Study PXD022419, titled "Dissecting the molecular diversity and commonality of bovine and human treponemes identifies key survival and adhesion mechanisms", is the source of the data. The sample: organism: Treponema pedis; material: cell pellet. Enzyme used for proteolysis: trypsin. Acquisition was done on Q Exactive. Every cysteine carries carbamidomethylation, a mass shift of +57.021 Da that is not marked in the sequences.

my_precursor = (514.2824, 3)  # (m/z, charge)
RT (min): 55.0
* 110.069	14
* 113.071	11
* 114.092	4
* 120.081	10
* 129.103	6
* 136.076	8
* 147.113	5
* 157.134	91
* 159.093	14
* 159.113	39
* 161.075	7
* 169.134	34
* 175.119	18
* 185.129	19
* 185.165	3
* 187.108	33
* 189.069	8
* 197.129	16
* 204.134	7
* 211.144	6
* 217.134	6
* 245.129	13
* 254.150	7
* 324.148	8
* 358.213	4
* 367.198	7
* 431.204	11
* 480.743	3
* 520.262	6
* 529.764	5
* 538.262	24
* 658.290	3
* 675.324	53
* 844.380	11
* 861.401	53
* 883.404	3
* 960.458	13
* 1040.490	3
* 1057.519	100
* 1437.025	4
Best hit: AISVLPVWHSFER
Conf.: 0.99
PTMs: none | Precursor mass error: +3.6 ppm | Explained intensity: 86% | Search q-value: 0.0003 | Observed mass: 1539.825 Da
Assigned peaks:
175.12,y1 +R
538.26,y4 +SFE
675.32,y5 +H
861.40,y6 +W
431.20,y6^2
960.46,y7 +V
480.74,y7^2
1057.52,y8 +P
185.13,b2 +AI
658.29,y5-17
844.38,y6-17
1040.49,y8-17
520.26,y8-18^2
254.15,b3-18
157.13,a2
159.11,int(SV-28)
169.13,int(PV-28)
187.11,int(SV)
197.13,int(PV)
211.14,int(LP)
324.15,int(WH)
110.07,immonium H
120.08,immonium F
159.09,immonium W